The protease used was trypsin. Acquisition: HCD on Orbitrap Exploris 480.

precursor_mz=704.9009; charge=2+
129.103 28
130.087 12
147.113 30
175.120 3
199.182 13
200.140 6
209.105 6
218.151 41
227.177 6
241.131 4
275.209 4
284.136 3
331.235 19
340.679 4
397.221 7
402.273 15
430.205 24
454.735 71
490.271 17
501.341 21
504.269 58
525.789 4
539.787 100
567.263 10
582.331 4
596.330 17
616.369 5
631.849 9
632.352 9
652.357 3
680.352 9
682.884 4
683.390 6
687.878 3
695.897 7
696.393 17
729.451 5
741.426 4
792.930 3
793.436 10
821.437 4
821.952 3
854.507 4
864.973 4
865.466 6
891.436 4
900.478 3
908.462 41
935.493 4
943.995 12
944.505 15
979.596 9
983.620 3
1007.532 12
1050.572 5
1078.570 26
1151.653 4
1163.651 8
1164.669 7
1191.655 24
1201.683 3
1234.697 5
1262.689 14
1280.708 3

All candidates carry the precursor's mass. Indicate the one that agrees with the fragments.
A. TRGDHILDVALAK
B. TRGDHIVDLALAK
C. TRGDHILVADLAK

Choice A (TRGDHILDVALAK).

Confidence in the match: almost certain
Annotated peaks: 147.11 is y1; 218.15 is y2; 331.24 is y3; 402.27 is y4; 501.34 is y5; 616.37 is y6; 729.45 is y7; 979.60 is y9; 1151.65 is y11; 430.21 is b4; 567.26 is b5; 680.35 is b6; 340.68 is b6(2+); 793.44 is b7; 397.22 is b7(2+); 908.46 is b8; 454.74 is b8(2+); 1007.53 is b9; 504.27 is b9(2+); 1078.57 is b10; 539.79 is b10(2+); 1191.66 is b11; 596.33 is b11(2+); 1262.69 is b12; 631.85 is b12(2+); 129.10 is y1-18; 130.09 is y1-17; 200.14 is y2-18; 241.13 is b2-17; 891.44 is b8-17; 652.36 is a6; 1050.57 is a10; 1163.65 is a11; 1234.70 is a12; 695.90 is parent-18(2+); 696.39 is parent-17(2+); 199.18 is IL-28 internal; 227.18 is IL internal; 632.35 is b12(2+) 13C